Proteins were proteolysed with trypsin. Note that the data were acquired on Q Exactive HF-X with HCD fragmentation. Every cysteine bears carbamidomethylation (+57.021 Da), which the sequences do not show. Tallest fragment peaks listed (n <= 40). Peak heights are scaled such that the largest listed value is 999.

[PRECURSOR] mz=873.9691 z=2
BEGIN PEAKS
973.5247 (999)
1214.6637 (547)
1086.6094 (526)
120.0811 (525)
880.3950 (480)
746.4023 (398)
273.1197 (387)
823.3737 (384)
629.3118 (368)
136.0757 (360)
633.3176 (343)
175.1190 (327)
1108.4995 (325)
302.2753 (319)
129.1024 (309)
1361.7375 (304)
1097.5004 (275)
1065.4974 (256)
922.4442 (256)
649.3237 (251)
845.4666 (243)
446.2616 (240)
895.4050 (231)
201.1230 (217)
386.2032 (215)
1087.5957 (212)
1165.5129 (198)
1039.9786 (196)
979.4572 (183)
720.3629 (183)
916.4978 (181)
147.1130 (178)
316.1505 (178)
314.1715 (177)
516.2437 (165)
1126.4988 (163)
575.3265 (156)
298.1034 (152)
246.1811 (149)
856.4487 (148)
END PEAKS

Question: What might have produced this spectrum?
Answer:
* TGNLFQLGAVLGCAAVR | 0.99

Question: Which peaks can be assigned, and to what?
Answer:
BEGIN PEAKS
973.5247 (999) [y10]
1214.6637 (547) [y12]
1086.6094 (526) [y11]
120.0811 (525) [immonium F]
880.3950 (480) [?]
746.4023 (398) [y7]
273.1197 (387) [b3]
823.3737 (384) [?]
629.3118 (368) [?]
136.0757 (360) [?]
633.3176 (343) [y6]
175.1190 (327) [y1]
1108.4995 (325) [?]
302.2753 (319) [?]
129.1024 (309) [?]
1361.7375 (304) [y13]
1097.5004 (275) [?]
1065.4974 (256) [?]
922.4442 (256) [?]
649.3237 (251) [?]
845.4666 (243) [y8]
446.2616 (240) [?]
895.4050 (231) [?]
201.1230 (217) [?]
386.2032 (215) [b4]
1087.5957 (212) [?]
1165.5129 (198) [?]
1039.9786 (196) [?]
979.4572 (183) [?]
720.3629 (183) [?]
916.4978 (181) [y9]
147.1130 (178) [?]
316.1505 (178) [?]
314.1715 (177) [?]
516.2437 (165) [b5-NH3]
1126.4988 (163) [?]
575.3265 (156) [?]
298.1034 (152) [?]
246.1811 (149) [?]
856.4487 (148) [?]
END PEAKS

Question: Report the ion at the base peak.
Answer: m/z 973.5247 = y10; the last 10 residues (GAVLGCAAVR), charge 1+.

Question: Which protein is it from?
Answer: N-acetyltransferase domain-containing protein (Esi_0133_0004, D7FJC5), residues 193 to 209.